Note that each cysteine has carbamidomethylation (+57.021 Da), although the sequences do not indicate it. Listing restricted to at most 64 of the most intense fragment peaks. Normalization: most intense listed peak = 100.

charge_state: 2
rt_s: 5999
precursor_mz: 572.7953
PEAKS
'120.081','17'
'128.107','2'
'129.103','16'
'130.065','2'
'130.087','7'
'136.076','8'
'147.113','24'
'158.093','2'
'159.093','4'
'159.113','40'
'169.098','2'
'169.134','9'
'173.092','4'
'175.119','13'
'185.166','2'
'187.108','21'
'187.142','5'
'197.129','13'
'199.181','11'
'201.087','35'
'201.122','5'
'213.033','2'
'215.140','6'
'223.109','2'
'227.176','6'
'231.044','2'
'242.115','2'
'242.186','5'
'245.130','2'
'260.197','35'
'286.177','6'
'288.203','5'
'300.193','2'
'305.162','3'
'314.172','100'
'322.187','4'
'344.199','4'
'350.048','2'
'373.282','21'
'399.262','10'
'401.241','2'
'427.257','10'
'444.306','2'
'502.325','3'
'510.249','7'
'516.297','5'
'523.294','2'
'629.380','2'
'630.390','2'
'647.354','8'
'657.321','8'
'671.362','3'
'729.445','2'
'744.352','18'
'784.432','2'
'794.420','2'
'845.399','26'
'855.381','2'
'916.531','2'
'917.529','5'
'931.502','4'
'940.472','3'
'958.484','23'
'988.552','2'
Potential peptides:
1. SVLTSFGMFR | confident
Precursor error: +1.2 ppm | Share of listed intensity explained: 31% | Bonds covered: 7 of 9 | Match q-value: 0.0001
Fragment assignments: 120.08 (imm F) | 158.09 (y1-NH3) | 159.11 (a2) | 169.10 (b2-H2O) | 175.12 (y1) | 187.11 (b2) | 300.19 (b3) | 305.16 (y2-NH3) | 322.19 (y2) | 401.24 (b4) | 510.25 (y4) | 657.32 (y5) | 744.35 (y6) | 845.40 (y7) | 940.47 (y8-H2O) | 958.48 (y8)

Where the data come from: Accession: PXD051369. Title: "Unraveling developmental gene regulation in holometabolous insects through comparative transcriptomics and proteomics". Biological source: Bombyx mori. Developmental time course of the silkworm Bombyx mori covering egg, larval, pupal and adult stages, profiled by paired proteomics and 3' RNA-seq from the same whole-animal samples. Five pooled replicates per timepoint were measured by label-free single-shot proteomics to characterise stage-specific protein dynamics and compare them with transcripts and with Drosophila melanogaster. Sample conditions: material: whole animal; time: pupa, day 3 post-pupation; stage: pupa. Proteolysis was carried out with trypsin. Setup: Orbitrap Exploris 480, HCD.